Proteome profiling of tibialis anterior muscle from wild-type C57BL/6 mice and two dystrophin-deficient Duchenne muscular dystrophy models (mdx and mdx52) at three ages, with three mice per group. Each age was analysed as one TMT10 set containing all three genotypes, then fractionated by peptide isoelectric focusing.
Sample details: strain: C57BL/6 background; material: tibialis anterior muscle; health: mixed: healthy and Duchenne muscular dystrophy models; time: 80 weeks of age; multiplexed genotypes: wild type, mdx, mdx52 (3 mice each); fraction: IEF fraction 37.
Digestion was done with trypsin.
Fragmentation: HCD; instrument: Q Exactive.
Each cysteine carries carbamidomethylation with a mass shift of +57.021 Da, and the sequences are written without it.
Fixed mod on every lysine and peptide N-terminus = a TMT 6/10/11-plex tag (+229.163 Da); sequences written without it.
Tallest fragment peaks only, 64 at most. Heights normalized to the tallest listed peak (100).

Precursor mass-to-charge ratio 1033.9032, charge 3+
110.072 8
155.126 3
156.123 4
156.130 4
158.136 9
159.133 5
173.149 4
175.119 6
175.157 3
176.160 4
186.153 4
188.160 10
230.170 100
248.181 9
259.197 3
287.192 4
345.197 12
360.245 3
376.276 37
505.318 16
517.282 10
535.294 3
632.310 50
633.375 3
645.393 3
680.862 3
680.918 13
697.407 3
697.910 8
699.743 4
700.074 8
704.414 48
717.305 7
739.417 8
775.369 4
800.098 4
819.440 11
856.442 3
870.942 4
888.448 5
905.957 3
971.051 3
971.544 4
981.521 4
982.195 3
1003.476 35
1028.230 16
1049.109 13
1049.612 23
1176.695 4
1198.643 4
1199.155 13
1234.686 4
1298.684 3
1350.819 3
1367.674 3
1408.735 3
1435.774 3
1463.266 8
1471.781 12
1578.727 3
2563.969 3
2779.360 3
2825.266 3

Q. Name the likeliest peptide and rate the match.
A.
1) GTEDE[+14.0157]LDKYSEALKDAQEK (highly likely, 90%)

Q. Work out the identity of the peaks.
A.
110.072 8 unassigned
155.126 3 unassigned
156.123 4 unassigned
156.130 4 unassigned
158.136 9 unassigned
159.133 5 unassigned
173.149 4 unassigned
175.119 6 unassigned
175.157 3 unassigned
176.160 4 unassigned
186.153 4 unassigned
188.160 10 unassigned
230.170 100 tag ion
248.181 9 unassigned
259.197 3 a(1)
287.192 4 b(1)
345.197 12 unassigned
360.245 3 a(2)
376.276 37 y(1)
505.318 16 y(2)
517.282 10 b(3)
535.294 3 unassigned
632.310 50 b(4)
633.375 3 y(3)
645.393 3 y(7)²⁺
680.862 3 b(8)²⁺
680.918 13 y(8)²⁺
697.407 3 unassigned
697.910 8 unassigned
699.743 4 unassigned
700.074 8 unassigned
704.414 48 y(4)
717.305 7 unassigned
739.417 8 unassigned
775.369 4 b(5)
800.098 4 unassigned
819.440 11 y(5)
856.442 3 unassigned
870.942 4 unassigned
888.448 5 b(6)
905.957 3 b(12)²⁺
971.051 3 unassigned
971.544 4 unassigned
981.521 4 unassigned
982.195 3 unassigned
1003.476 35 b(7)
1028.230 16 prec-NH3³⁺
1049.109 13 y(12)²⁺
1049.612 23 y(12)²⁺ iso1
1176.695 4 y(6)
1198.643 4 b(15)²⁺
1199.155 13 unassigned
1234.686 4 y(15)²⁺
1298.684 3 unassigned
1350.819 3 unassigned
1367.674 3 unassigned
1408.735 3 unassigned
1435.774 3 unassigned
1463.266 8 unassigned
1471.781 12 unassigned
1578.727 3 unassigned
2563.969 3 unassigned
2779.360 3 unassigned
2825.266 3 unassigned

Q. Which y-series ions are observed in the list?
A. y1, y2, y3, y4, y5, y6, y7, y8, y12 and y15.

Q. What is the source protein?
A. Tropomyosin alpha-3 chain (Tpm3, P21107), residues 53 to 71 (other genes whose proteins hold it: 1).

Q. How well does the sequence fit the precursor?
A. The theoretical m/z is 1033.9004, which gives an error of +2.7 ppm.

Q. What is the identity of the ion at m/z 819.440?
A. mz=819.440; ion=y(5); description=the last 5 residues (DAQEK), charge 1+